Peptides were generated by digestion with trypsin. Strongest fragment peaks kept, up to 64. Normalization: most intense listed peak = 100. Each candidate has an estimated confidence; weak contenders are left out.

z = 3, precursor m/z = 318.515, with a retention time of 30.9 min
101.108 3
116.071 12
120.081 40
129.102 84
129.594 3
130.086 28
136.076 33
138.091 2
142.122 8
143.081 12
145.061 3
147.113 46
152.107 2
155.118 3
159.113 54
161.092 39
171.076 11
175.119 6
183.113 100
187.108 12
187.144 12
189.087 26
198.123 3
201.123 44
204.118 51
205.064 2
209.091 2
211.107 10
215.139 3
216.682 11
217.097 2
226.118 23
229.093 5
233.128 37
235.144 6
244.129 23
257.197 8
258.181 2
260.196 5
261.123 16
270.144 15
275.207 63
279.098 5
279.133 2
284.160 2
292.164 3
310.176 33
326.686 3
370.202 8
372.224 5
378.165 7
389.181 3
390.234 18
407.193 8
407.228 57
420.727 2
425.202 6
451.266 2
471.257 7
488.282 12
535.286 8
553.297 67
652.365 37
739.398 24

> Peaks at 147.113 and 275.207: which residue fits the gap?
The interval measures 128.094 and matches lysine (K), residue mass 128.095.

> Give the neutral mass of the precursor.
The m/z less the proton mass (1.00728), all multiplied by 3, is 952.523 Da.

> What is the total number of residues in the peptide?
8 residues in total.

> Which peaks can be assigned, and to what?
129.102 [y1-H2O], 553.297 [y4], 275.207 [y2], 147.113 [y1], 652.365 [y5], 136.076 [immonium Y], 130.086 [y1-NH3], 739.398 [y6], 390.234 [y3], 187.144 [a2], 187.108 [y3-NH3(2+)], 370.202 [y6(2+)], 535.286 [y4-H2O], 257.197 [y2-H2O], 407.193 [internal YDK], 378.165 [internal VYD], 372.224 [y3-H2O], 215.139 [b2], 326.686 [y5(2+)], 129.594 [y2-NH3(2+)], 101.108 [immonium K], 420.727 [y7(2+)], 258.181 [y2-NH3], 284.160 [b3-H2O]

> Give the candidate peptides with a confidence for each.
ITSVYDKK, 99%

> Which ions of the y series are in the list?
y1, y2, y3, y4, y5, y6 and y7.

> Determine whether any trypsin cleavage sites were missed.
The number of missed sites is 1: after K7.